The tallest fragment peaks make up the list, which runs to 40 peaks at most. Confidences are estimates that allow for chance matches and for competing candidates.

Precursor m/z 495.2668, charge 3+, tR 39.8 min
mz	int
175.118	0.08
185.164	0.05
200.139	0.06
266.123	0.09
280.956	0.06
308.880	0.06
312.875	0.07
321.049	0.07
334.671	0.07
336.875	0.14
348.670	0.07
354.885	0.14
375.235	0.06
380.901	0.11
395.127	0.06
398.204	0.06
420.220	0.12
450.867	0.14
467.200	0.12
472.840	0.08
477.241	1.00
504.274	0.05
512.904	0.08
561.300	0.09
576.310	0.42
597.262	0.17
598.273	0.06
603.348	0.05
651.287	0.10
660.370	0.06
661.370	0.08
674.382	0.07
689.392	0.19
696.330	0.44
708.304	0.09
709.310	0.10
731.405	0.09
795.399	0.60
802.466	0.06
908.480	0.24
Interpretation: STVH[Carbamidomethyl]DVVLVGGSTR
Confidence: tentative, 50%
Alternatives: [Carbamidomethyl]-STVHDVVLVGGSTR (speculative, 15%); STVHD[Carbamidomethyl]VVLVGGSTR (speculative, 5%)
Too few site-determining ions to place the modification firmly.
Peak labels, taking the likeliest candidate: 477.24 [y5+] | 795.40 [b7+] | 696.33 [b6+] | 576.31 [y6+] | 908.48 [b8+] | 689.39 [y7+] | 597.26 [b5+] | 420.22 [y4+] | 561.30 [b11++] | 175.12 [y1+] | 348.67 [b6++] | 398.20 [b7++] | 504.27 [b9++]

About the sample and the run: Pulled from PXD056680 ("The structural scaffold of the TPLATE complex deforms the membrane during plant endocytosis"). The biological material was derived from Arabidopsis thaliana. Purified TPLATE complex crosslinked with DSSO in solution, reduced, alkylated, Trypsin/LysC digested; nanoLC on 50 cm μPAC C18 column, Orbitrap Fusion Lumos data-dependent acquisition with stepped HCD. Proteins were cut into peptides with trypsin.